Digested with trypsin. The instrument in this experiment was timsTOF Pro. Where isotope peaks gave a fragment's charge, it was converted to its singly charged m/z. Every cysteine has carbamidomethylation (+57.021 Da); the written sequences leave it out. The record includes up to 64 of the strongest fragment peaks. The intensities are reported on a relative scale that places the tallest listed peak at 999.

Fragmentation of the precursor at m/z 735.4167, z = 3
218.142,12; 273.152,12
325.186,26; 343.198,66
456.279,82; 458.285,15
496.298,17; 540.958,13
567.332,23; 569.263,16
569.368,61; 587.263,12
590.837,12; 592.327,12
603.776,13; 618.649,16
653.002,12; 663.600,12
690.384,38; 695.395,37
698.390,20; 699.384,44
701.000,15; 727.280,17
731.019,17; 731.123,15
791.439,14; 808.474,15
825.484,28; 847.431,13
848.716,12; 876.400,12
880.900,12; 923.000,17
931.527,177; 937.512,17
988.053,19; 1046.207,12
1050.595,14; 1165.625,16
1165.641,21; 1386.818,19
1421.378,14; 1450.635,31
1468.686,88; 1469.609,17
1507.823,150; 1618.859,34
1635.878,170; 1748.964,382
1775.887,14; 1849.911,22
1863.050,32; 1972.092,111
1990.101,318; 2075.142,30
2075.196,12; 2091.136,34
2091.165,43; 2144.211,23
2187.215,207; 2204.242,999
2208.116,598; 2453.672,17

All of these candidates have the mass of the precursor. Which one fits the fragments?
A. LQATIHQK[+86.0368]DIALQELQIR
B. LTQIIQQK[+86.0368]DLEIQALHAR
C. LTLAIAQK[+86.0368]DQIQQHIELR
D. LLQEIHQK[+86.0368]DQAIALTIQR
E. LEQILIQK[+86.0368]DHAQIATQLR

B fits best.

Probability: 90%
Fragment assignments: y4 496.298, y5 567.332, y6 695.395, y7 808.474, y8 937.512, y9 1050.595, y10 1165.625, y11(2+) 690.384, y12 1507.823, y13 1635.878, y14 1748.964, y15(2+) 931.527, y16 1990.101, y17 2091.165, b3 343.198, b4 456.279, b5 569.368, b7 825.484, y7-NH3 791.439, y13-NH3 1618.859, y15-NH3(2+) 923.000, y16-H2O 1972.092, b3-H2O 325.186, p 2204.242